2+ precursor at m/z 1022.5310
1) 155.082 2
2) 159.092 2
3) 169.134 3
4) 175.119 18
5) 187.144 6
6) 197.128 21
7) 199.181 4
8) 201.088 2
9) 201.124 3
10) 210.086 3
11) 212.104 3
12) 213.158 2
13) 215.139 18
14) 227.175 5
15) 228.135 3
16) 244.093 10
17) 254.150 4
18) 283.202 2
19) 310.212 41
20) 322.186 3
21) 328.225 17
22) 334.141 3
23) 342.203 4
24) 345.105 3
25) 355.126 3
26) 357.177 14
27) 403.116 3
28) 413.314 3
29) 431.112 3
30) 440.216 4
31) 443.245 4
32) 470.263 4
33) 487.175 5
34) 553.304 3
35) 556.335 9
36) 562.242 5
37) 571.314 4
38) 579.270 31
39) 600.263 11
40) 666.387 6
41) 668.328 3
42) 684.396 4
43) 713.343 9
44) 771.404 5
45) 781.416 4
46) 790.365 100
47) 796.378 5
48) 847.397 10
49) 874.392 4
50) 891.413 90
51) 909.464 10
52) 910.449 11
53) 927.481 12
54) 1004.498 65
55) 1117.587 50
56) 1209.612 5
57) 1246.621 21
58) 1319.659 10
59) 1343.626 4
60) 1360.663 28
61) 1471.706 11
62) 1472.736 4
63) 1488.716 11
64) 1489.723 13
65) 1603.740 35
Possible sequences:
- LTLLDQNEIITPNPC[Carbamidomethyl]FR [0.99]
Mods: carbamidomethylation on C15; Share of listed intensity explained: 85%; Protein match: Cobaltochelatase subunit CobS (SPO2853, Q5LPJ5); Species: Ruegeria pomeroyi; Precursor neutral mass: 2043.047 Da; Residues the ladder does not order: L1-T2, P12-N13, P14-C15
Ion assignments:
y1	175.119
y2	322.186
y4	579.270
y6	790.365
y7	891.413
y8	1004.498
y9	1117.587
y10	1246.621
y11	1360.663
y12	1488.716
y13	1603.740
b2	215.139
b3	328.225
b5	556.335
b6	684.396
b8	927.481
y4-NH3	562.242
y7-NH3	874.392
y11-NH3	1343.626
y12-NH3	1471.706
b2-H2O	197.128
b3-H2O	310.212
b6-H2O	666.387
b7-NH3	781.416
b8-H2O	909.464
b8-NH3	910.449
a2	187.144
LL-CO internal	199.181
PN internal	212.104
LL internal	227.175
DQ internal	244.093
LLD internal	342.203
LDQ internal	357.177
LLDQ internal	470.263
DQNE internal	487.175
y12 iso1	1489.723

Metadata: Species listed for the study: Alteromonas macleodii and Ruegeria pomeroyi DSS-3. The sample: strain: DSS-3; material: cells; medium: acetate. enzyme=trypsin. The instrument in this experiment was Orbitrap Fusion.